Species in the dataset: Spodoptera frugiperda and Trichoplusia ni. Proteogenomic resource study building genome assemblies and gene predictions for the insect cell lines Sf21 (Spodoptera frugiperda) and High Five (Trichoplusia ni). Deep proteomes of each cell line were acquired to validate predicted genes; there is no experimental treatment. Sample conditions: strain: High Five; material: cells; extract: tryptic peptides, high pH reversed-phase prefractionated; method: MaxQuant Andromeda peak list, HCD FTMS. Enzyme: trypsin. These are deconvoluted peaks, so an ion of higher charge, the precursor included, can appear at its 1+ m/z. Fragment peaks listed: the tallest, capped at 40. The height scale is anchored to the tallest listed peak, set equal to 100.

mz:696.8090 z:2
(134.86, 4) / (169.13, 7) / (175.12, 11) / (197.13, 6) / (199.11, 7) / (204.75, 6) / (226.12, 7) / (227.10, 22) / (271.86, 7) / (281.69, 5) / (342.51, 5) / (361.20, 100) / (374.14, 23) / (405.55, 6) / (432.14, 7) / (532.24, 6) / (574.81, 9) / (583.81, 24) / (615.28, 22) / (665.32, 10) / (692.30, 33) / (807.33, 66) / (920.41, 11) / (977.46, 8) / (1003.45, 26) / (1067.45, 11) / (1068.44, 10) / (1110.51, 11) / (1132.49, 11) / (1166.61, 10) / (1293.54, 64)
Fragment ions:
y2 361.20
y6 807.33
y10 1293.54
y5 692.30
y8-CH4SO 1003.45
internal-PEM[Oxidation] 374.14
internal-PE 227.10
y8 1067.45
y9-CH4SO 1132.49
y1 175.12
y7 920.41
a2 169.13
internal-PE-CO 199.11
b2 197.13
Rank 1: VPEM[Oxidation]LN[Deamidated]SEDWR (confidence 99%)
Mods: oxidation on M4 and deamidation on N6
Elemental formula: C59H89N15O22S
Calculated monoisotopic mass: 1391.6027 Da
Error: +0.5 ppm
Explained intensity: 72%
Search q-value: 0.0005
Residues the ladder does not order: S7-D9